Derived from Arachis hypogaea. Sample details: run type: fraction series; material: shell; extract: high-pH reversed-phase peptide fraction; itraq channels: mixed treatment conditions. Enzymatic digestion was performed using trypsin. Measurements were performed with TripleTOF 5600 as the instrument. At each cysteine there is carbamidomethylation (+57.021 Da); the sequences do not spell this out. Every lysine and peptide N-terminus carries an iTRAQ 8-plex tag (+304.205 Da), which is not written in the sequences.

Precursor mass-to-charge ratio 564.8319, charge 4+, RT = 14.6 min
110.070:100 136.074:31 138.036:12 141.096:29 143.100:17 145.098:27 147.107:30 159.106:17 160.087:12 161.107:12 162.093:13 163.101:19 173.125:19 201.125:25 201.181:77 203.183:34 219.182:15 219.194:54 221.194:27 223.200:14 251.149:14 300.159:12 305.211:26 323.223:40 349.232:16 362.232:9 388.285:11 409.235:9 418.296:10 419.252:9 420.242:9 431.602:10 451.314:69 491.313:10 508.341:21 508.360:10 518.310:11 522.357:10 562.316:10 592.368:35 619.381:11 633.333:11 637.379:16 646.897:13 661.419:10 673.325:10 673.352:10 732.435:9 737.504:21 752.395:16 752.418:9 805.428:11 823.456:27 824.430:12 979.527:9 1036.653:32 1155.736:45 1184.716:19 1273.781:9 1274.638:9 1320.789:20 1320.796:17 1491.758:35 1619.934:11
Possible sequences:
* KIEGFHIADEGK | very high, 99%
Formula: C81[13C]21H166N25[15N]3O28; Theoretical neutral mass: 2255.3042 Da; Share of listed intensity explained: 32%; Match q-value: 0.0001; Species: Arachis hypogaea
What each peak is: 451.314 is y1 | 508.341 is y2 | 637.379 is y3 | 752.418 is y4 | 823.456 is y5 | 737.504 is b1 | 1036.653 is b4 | 592.368 is b5(2+) | 1320.789 is b6 | 1619.934 is b9 | 491.313 is y2-17 | 619.381 is y3-18 | 805.428 is y5-18 | 110.070 is immonium H | 305.211 is tag ion